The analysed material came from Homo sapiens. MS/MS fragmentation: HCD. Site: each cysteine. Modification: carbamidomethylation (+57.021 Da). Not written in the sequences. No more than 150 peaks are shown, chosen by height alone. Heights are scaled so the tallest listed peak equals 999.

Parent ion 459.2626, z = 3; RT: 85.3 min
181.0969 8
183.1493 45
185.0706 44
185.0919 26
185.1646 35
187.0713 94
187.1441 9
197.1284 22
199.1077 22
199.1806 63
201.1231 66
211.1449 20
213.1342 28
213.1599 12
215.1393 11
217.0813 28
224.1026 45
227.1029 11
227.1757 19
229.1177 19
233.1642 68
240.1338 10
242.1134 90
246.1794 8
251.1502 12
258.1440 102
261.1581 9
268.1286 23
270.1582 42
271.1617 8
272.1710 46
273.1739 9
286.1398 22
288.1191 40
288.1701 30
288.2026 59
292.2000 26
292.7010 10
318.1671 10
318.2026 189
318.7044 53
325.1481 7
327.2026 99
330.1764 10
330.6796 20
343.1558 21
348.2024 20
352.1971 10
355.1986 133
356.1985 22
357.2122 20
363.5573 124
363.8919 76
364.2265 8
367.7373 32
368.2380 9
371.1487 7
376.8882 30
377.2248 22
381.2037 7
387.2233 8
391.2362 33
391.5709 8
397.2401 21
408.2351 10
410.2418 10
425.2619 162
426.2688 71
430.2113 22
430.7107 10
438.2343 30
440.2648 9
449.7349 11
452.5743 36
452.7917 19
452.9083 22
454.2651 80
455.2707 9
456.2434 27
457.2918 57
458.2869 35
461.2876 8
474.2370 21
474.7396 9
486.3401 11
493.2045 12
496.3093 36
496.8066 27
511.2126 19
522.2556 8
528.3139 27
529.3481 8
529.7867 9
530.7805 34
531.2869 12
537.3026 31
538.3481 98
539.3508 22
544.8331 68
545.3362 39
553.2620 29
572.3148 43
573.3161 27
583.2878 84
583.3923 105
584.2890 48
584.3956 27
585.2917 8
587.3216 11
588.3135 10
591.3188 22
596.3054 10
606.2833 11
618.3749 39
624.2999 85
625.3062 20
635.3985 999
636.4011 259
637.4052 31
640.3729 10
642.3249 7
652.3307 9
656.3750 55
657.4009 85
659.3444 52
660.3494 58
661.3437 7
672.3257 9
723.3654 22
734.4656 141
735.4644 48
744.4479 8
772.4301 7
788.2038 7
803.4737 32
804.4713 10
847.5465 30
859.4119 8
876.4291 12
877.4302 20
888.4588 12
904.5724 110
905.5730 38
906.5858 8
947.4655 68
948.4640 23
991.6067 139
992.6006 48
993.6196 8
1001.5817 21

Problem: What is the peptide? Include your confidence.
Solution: {"ADTPSGLVPLHLR": 0.99}

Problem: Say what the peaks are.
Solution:
181.0969: internal TP-H2O
183.1493: internal PL-CO
185.0919: internal PS
185.1646: internal LV-CO
187.0713: b2
197.1284: internal VP
199.1077: internal TP
211.1449: internal PL
213.1342: y3(2+)
213.1599: internal LV
217.0813: internal DT
224.1026: internal PSG-H2O
240.1338: internal SGL-H2O
242.1134: internal PSG
251.1502: internal LH
258.1440: internal SGL
268.1286: internal TPS-H2O
286.1398: internal TPS
288.1191: b3
288.2026: y2
318.2026: y5(2+)
318.7044: y5(2+) iso1
348.2024: internal PLH
355.1986: internal PSGL
356.1985: internal PSGL iso1
357.2122: internal SGLV
363.5573: y10(3+)
363.8919: y10(3+) iso1
364.2265: y10(3+) iso2
367.7373: y6(2+)
368.2380: y6(2+) iso1
397.2401: y11(3+)
408.2351: y3-NH3
425.2619: y3
426.2688: y3 iso1
452.7917: y8(2+)
454.2651: internal PSGLV
455.2707: internal PSGLV iso1
461.2876: internal PLHL
496.3093: y9(2+)
496.8066: y9(2+) iso1
511.2126: b6-H2O
538.3481: y4
539.3508: y4 iso1
544.8331: y10(2+)
545.3362: y10(2+) iso1
618.3749: y5-NH3
624.2999: b7-H2O
625.3062: b7-H2O iso1
635.3985: y5
636.4011: y5 iso1
637.4052: y5 iso2
723.3654: b8-H2O
734.4656: y6
735.4644: y6 iso1
847.5465: y7
904.5724: y8
905.5730: y8 iso1
991.6067: y9